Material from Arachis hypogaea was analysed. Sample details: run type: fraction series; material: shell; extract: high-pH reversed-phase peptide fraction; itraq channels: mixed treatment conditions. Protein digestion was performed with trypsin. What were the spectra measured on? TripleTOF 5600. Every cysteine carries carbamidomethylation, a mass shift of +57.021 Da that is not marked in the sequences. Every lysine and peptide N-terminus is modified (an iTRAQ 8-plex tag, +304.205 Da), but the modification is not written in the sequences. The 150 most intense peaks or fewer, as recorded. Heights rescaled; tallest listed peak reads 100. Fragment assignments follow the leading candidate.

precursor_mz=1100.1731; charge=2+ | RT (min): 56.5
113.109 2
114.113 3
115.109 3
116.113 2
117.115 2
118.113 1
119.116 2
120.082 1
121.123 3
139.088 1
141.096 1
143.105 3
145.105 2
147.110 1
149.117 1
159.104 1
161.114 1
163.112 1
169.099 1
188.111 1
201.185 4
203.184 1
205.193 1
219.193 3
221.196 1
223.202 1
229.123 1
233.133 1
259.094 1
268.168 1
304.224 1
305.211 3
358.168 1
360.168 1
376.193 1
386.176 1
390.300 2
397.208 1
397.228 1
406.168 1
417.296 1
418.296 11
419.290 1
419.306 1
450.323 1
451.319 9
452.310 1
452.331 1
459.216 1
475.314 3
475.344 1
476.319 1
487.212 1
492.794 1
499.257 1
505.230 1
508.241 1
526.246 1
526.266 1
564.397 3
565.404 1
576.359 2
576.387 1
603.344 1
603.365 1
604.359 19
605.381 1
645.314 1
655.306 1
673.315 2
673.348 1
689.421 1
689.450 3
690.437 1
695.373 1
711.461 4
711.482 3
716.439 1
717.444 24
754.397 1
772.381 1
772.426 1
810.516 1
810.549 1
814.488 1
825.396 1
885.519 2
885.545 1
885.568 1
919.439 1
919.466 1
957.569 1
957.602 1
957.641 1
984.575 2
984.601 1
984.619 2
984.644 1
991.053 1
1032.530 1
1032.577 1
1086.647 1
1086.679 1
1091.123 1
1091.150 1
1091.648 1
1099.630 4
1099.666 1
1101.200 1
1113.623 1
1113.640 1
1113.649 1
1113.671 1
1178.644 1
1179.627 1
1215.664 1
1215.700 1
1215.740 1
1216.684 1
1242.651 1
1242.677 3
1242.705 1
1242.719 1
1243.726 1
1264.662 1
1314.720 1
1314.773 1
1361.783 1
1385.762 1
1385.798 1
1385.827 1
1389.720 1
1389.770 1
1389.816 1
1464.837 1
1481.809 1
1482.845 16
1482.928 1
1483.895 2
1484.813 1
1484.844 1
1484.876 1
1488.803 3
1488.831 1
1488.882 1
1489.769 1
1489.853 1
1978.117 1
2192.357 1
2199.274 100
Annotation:
y1	451.319
y2	564.397
y3	711.461
y4	810.549
y5	957.602
y6	1086.647
y7	1215.700
y8	1314.773
y9	1385.798
y10	1482.845
b1	418.296
b2	475.314
b3	604.359
b4	717.444
b5	814.488
b6	885.545
b7	984.601
b8	1113.640
b9	1242.677
b10	1389.770
b11	1488.803
y10-H2O	1464.837
a1	390.300
a3	576.359
a4	689.450
precursor-H2O++	1091.150
precursor	2199.274
int EE	259.094
int GEIP	397.208
int VEEF	505.230
int PAVEE	526.246
int PAVEEF	673.315
whole tag	305.211
reporter	113.109
reporter	114.113
reporter	115.109
reporter	116.113
reporter	117.115
reporter	118.113
reporter	119.116
b2 iso1	476.319
y2 iso1	565.404
precursor-H2O++ iso1	1091.648
Matches:
1) IGEIPAVEEFVFLK, probability 0.99
Molecular formula: C91[13C]14H167N21[15N]2O27
Theoretical neutral mass: 2198.2812 Da
Error: +22.9 ppm
Backbone bonds with an ion: 13 of 13
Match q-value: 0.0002
Measured neutral mass: 2198.332 Da
Residues the ladder does not order: none